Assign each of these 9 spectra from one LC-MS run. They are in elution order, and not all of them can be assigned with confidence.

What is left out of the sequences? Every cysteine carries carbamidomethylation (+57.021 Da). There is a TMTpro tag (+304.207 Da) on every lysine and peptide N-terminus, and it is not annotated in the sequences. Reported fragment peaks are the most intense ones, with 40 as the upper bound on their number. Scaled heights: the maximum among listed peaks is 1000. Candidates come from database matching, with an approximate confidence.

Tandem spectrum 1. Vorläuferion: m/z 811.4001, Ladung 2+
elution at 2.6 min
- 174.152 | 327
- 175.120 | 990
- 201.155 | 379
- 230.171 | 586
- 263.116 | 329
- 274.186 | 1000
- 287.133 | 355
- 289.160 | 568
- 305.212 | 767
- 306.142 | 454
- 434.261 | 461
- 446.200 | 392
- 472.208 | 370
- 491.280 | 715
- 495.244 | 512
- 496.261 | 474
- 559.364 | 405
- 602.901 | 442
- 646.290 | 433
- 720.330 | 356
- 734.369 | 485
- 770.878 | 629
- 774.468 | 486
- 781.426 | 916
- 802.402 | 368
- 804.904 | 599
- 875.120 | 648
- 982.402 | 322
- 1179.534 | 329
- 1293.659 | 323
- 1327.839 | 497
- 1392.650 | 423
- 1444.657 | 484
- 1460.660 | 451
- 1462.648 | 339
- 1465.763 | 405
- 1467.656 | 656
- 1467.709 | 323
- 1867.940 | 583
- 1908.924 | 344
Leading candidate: EGYYAAGPGYGGR, tentative
Explained peaks:
175.120 → y_1
289.160 → y_3
434.261 → b_1
491.280 → b_2
646.290 → y_7-NH3
734.369 → y_8
802.402 → prec-H2O++

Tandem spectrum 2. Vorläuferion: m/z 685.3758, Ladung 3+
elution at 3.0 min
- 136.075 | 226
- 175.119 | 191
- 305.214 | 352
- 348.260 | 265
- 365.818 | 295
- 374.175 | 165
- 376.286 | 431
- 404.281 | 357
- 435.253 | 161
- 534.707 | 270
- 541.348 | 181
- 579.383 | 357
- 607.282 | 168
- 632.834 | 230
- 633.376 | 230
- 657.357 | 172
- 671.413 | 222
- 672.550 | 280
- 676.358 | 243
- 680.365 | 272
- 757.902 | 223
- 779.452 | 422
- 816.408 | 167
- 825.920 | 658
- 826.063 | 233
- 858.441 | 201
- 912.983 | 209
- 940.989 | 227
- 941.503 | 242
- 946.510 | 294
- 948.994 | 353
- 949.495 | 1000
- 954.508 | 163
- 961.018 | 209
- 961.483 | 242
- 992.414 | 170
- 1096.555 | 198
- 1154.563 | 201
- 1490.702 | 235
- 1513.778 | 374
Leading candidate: none found

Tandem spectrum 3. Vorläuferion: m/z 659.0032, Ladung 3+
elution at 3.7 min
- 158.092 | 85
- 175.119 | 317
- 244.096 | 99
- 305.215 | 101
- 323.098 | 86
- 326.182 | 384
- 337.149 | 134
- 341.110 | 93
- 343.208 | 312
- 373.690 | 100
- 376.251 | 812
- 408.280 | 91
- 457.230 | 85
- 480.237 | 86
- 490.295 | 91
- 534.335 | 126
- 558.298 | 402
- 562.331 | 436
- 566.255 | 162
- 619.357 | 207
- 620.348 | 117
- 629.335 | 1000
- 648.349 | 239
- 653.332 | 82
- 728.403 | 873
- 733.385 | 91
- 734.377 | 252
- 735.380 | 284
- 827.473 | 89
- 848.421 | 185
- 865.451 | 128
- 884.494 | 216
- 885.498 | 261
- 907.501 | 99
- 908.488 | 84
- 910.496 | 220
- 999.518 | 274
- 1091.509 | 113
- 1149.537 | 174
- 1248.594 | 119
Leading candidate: AWGN(+0.98)NQDGVVASQPAR, fair; AWGNN(+0.98)QDGVVASQPAR, speculative
Same sequence; the site is what is uncertain.
Explained peaks (top candidate):
158.092 → y_1-NH3
175.119 → y_1
305.215 → cleaved tag
326.182 → y_3-NH3
343.208 → y_3
376.251 → b_1
534.335 → a_2
558.298 → y_5
562.331 → b_2
619.357 → b_3
629.335 → y_6
653.332 → prec-NH3+++
728.403 → y_7
734.377 → b_4
827.473 → y_8
848.421 → b_5
884.494 → y_9
999.518 → y_10
1091.509 → b_7

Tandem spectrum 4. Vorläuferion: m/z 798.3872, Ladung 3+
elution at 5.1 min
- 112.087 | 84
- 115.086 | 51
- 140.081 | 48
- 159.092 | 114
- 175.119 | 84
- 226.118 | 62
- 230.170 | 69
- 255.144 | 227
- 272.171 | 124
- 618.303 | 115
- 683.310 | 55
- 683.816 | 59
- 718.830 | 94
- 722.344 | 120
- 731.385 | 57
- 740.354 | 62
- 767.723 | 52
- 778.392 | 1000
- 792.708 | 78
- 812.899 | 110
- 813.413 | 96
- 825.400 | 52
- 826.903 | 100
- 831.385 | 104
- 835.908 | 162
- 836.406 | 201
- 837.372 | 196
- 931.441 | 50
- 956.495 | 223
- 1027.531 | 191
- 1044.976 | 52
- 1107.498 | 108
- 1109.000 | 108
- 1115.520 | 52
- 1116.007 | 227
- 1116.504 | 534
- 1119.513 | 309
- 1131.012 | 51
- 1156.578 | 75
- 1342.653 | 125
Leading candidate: CQEN(+0.98)GRWEAPQISCVPR isolated at M+1, good
Explained peaks:
112.087 → immonium R-NH3
159.092 → immonium W
175.119 → y_1
226.118 → int(PQ)
255.144 → y_2-NH3
272.171 → y_2
618.303 → y_5
683.310 → b_8++
683.816 → b_8++ M+1
718.830 → b_9++
722.344 → b_3
731.385 → y_6
778.392 → y_13++
826.903 → y_14-H2O++
831.385 → b_11++
835.908 → y_14++
836.406 → y_14++ M+1
837.372 → b_4
931.441 → b_13++
956.495 → y_8
1027.531 → y_9
1156.578 → y_10
1342.653 → y_11

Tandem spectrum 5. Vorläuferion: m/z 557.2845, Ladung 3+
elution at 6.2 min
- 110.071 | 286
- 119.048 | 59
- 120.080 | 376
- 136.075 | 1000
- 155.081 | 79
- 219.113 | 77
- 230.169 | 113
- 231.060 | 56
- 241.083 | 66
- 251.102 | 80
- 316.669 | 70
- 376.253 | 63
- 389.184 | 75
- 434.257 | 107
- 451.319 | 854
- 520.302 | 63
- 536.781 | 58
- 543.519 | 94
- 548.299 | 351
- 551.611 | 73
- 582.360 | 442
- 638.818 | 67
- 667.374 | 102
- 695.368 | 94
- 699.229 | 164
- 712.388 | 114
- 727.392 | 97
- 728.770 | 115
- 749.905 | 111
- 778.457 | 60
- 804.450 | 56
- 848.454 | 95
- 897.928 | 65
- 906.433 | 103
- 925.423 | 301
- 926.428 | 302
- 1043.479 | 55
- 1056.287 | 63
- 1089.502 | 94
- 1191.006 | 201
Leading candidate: ENFDDYMK, firm
Explained peaks:
120.080 → immonium F
136.075 → immonium Y
231.060 → int(DD)
434.257 → b_1
451.319 → y_1
520.302 → a_2
548.299 → b_2
551.611 → prec-NH3+++
582.360 → y_2
667.374 → a_3
695.368 → b_3
925.423 → b_5
926.428 → b_5 M+1

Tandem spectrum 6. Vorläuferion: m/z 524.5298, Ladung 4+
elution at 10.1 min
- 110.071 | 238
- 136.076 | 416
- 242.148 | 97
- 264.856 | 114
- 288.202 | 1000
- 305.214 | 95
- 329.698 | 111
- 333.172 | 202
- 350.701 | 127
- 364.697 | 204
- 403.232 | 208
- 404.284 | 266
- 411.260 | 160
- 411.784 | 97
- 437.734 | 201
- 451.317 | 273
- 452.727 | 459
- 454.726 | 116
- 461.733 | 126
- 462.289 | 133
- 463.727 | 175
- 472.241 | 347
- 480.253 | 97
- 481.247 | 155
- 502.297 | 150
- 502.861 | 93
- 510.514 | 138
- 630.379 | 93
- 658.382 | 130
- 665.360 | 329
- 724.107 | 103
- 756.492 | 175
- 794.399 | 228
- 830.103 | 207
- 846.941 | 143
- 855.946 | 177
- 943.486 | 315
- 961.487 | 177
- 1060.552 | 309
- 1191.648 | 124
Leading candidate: VQS(-18.01)GSESVIQEYVDLR, fair; VQSGS(-18.01)ESVIQEYVDLR, speculative; VQSGSE(-18.01)SVIQEYVDLR, speculative
Same sequence; the site is what is uncertain.
Explained peaks (top candidate):
136.076 → immonium Y
242.148 → int(IQ)
288.202 → y_2
305.214 → cleaved tag
403.232 → y_3
404.284 → b_1
452.727 → y_7-H2O++
461.733 → y_7++
502.297 → y_4
658.382 → b_4
665.360 → y_5
794.399 → y_6
943.486 → b_7-H2O
961.487 → b_7
1060.552 → b_8

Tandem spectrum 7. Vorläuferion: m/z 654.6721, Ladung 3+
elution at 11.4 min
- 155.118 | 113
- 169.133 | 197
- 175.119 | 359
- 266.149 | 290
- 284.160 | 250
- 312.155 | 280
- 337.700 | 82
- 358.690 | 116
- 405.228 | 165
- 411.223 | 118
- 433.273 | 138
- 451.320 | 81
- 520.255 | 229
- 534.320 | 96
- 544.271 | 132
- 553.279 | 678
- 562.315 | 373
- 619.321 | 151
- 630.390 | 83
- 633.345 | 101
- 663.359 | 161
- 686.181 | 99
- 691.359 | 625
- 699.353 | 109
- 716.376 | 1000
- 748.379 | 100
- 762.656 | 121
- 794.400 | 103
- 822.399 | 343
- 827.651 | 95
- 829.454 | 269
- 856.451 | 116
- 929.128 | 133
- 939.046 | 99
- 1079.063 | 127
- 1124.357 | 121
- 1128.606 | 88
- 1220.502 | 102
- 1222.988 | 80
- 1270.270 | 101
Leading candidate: GAEEMET(-18.01)VIPVDVMR, tentative; GAEEME(-18.01)TVIPVDVMR, speculative
Same sequence; the site is what is uncertain.
Explained peaks (top candidate):
175.119 → y_1
312.155 → int(ET(-18.01)V)
358.690 → y_6++
405.228 → y_3
411.223 → int(PVDV)
433.273 → b_2
520.255 → y_4
534.320 → a_3
562.315 → b_3
619.321 → y_5
663.359 → a_4
691.359 → b_4
699.353 → y_6-NH3
716.376 → y_6
794.400 → a_5
822.399 → b_5
829.454 → y_7

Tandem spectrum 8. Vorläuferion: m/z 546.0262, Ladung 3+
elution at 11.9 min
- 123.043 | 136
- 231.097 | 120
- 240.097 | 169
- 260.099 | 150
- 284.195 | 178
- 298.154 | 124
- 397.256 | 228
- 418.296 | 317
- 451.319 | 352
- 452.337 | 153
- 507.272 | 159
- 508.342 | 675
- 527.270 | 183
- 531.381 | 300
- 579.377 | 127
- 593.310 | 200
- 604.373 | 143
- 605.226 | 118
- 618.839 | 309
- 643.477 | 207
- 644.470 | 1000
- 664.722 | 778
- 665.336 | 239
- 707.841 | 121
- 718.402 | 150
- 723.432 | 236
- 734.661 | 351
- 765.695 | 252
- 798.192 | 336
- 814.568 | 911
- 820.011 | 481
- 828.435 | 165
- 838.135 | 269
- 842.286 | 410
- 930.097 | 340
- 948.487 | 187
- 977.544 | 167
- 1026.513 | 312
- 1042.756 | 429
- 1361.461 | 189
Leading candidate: LLLIGVSGAGK, firm
Explained peaks:
284.195 → int(LIG)
418.296 → b_1
451.319 → y_1
508.342 → y_2
531.381 → b_2
579.377 → y_3
644.470 → b_3
723.432 → y_5
814.568 → b_5

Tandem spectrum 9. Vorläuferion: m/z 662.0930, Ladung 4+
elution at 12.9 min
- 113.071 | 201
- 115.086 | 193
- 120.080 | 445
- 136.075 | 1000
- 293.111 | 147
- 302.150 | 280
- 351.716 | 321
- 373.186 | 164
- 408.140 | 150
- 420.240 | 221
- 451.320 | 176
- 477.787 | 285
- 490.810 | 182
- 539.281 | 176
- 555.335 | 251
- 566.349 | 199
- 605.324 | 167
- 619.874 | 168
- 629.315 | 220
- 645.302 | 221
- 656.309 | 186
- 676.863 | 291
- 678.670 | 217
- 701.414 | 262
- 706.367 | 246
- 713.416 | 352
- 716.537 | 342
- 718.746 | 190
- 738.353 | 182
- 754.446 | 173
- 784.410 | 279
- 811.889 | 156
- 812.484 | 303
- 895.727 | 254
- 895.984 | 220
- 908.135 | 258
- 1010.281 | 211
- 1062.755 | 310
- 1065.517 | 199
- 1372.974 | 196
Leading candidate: DQGTYEDYVEGLRVFDK isolated at M+3, fair; DQ(+0.98)GTYEDYVEGLRVFDK isolated at M+2, speculative
Deamidation and a 13C precursor both add about 1 Da.
Explained peaks (top candidate):
120.080 → immonium F
136.075 → immonium Y
408.140 → int(YED)
420.240 → b_1
451.320 → y_1
566.349 → y_2
605.324 → b_3
706.367 → b_4
713.416 → y_3
812.484 → y_4

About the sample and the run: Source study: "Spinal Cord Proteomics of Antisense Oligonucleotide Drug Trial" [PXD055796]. The sample was taken from Homo sapiens. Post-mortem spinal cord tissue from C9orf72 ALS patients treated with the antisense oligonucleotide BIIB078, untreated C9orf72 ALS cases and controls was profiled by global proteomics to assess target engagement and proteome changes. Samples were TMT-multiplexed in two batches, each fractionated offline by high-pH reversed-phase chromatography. The sample: run type: fraction series; material: spinal cord tissue; extract: high-pH reversed-phase peptide fraction; fraction: 58. Proteins were proteolysed with trypsin. Tandem mass spectra were obtained on Orbitrap Astral by means of HCD fragmentation.